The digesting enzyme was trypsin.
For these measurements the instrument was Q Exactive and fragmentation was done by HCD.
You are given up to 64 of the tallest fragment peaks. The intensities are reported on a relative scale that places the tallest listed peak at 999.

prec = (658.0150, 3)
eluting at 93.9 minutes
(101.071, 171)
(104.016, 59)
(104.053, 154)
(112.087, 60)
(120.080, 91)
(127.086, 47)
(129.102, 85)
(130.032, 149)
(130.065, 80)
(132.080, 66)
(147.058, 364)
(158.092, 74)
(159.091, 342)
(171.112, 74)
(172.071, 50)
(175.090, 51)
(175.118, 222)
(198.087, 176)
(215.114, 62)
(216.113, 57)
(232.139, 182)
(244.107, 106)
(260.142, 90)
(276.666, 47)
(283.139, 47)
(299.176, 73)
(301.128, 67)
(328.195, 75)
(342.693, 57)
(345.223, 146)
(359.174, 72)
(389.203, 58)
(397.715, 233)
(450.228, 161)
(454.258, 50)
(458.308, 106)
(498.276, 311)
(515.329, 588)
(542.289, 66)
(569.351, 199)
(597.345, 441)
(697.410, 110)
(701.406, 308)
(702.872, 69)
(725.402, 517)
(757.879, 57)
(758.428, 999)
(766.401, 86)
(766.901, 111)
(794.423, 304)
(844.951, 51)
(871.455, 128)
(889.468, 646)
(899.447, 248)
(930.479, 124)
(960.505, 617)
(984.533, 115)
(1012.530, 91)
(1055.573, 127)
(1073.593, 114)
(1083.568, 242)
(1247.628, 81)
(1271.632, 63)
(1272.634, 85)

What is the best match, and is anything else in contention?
{"RLGNGVQC(+71.04)LAMGWGLLGR": 0.90}

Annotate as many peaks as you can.
175.12 y1 | 232.14 y2 | 345.22 y3 | 458.31 y4 | 515.33 y5 | 701.41 y6 | 758.43 y7 | 889.47 y8 | 960.51 y9 | 1073.59 y10 | 1247.63 y11 | 766.40 y14²⁺ | 498.28 b5 | 597.35 b6 | 299.18 b6²⁺ | 725.40 b7 | 899.45 b8 | 450.23 b8²⁺ | 1012.53 b9 | 1083.57 b10 | 542.29 b10²⁺ | 1271.63 b12 | 158.09 y1-NH3 | 215.11 y2-NH3 | 328.20 y3-NH3 | 342.69 y6-NH3²⁺ | 127.09 b2-NH3²⁺ | 569.35 a6 | 697.41 a7 | 871.46 a8 | 984.53 a9 | 1055.57 a10 | 171.11 int. LG | 172.07 int. GN | 216.11 int. GW-CO | 244.11 int. GW | 301.13 int. GWG | 359.17 int. C(+71.04)LA | 101.07 Q immonium | 104.05 M immonium | 112.09 R-NH3 immonium | 159.09 W immonium | 766.90 y14²⁺+i | 1272.63 b12+i

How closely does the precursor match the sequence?
The calculated m/z is 658.0171, so the error is -3.2 ppm.

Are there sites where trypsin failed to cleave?
The missed-cleavage count is 1, with no cut after R1.

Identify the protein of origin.
Neutrophil elastase (ELANE, P08246, Homo sapiens), residues 144 to 161.